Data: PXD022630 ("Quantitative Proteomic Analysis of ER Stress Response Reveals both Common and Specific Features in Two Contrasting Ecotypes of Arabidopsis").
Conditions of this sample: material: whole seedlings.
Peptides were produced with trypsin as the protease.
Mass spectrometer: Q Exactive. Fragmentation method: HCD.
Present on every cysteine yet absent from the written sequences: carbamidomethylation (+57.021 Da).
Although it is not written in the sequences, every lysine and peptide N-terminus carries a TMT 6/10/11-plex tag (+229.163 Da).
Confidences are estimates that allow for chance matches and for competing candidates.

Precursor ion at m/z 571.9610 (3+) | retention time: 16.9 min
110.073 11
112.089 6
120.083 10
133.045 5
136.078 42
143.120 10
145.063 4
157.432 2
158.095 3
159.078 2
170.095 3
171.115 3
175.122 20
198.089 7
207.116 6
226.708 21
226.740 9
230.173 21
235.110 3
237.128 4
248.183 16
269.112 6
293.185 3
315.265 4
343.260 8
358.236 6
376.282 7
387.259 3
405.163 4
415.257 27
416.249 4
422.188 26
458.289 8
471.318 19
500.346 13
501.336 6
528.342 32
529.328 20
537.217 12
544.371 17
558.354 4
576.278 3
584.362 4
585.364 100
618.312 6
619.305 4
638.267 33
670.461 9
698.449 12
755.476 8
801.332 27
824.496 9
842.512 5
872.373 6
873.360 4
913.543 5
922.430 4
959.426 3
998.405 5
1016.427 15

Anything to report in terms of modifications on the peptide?
No reportable modification.

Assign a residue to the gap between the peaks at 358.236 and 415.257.
Gap of 57.021 observed, consistent with residue mass 57.021 for glycine (G).

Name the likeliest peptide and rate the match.
GAGIGIGSAYTDCSR
Confidence: confident

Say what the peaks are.
175.12 y1, 422.19 y3, 537.22 y4, 269.11 y4 2+, 638.27 y5, 801.33 y6, 872.37 y7, 1016.43 y9, 358.24 b2, 415.26 b3, 528.34 b4, 585.36 b5, 698.45 b6, 755.48 b7, 842.51 b8, 913.54 b9, 158.10 y1-NH3, 405.16 y3-NH3, 998.41 y9-H2O, 824.50 b8-H2O, 387.26 a3, 500.35 a4, 670.46 a6, 143.12 int. GI-CO, 145.06 int. GS, 159.08 int. SA, 171.12 int. GI, 207.12 int. AY-CO, 235.11 int. AY, 112.09 immonium R-NH3, 133.05 immonium C(cam), 136.08 immonium Y, 230.17 tag ion

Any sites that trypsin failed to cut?
None.